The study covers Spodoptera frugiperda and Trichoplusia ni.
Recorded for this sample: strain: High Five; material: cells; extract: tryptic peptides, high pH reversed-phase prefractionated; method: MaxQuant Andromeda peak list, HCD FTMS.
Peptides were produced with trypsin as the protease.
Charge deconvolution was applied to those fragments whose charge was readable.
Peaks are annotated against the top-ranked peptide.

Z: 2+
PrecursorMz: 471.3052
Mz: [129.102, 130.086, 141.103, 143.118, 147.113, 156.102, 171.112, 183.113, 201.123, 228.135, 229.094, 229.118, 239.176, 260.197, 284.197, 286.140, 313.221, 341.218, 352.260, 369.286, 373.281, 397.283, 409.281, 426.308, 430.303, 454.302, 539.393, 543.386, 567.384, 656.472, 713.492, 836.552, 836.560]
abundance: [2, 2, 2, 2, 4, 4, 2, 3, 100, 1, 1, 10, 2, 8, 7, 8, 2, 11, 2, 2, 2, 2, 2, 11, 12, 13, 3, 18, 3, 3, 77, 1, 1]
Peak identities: y1 (147.113), y2 (260.197), y3 (373.281), y4 (430.303), y5 (543.386), y6 (656.472), y7 (713.492), b2 (229.118), b3 (286.140), y1-H2O (129.102), y1-NH3 (130.086), a2 (201.123), internal IG-CO (143.118), internal IG (171.112), internal IGI (284.197), internal GILG (341.218), internal IGIL (397.283)
Assignment: DIGILGLIK, 0.99
PTMs: none
Chemical formula: C44H80N10O12
Theoretical neutral mass: 940.5957 Da
Precursor error: +0.1 ppm
Explained intensity: 83%
Cleavages seen: 7 of 8
Source protein: Condensin complex subunit 2 (LOC113498139, A0A7E5VZX5)
Residues: 697-705
Protein's organism: Trichoplusia ni
Precursor neutral mass: 940.596 Da
Residues the ladder does not order: D1-I2